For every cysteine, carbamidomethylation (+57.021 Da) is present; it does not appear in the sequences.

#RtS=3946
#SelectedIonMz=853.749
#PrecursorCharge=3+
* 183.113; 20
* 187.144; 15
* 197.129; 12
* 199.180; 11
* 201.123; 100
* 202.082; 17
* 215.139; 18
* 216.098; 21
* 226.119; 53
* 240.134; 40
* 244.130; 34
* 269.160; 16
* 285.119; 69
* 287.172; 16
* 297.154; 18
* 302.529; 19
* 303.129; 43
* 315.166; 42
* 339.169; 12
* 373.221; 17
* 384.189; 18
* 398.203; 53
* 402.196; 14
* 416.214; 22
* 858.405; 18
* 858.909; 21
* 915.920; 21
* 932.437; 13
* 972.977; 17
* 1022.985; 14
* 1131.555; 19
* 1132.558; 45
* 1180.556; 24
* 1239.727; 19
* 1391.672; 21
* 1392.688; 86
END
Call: VTGGSITLDGEELTHLSEREMER - very likely, 90%
PTMs: none; Formula: C105H175N31O41S; Matched intensity: 42%; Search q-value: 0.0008
Identified fragments: b2-H2O at 183.113, b2 at 201.123, internal-GGS at 202.082, internal-TGG at 216.098, b3-H2O at 240.134, a4 at 287.172, b4-H2O at 297.154, internal-TGGS at 303.129, b4 at 315.166, b5-H2O at 384.189, b5 at 402.196, y14^2 at 858.405, y14^2 iso1 at 858.909, y15^2 at 915.920, y17^2 at 1022.985

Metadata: Sample species: Microbacterium sp. Experimental condition: strain: HG3. Digestion was done with trypsin. Instrument = Q Exactive HF.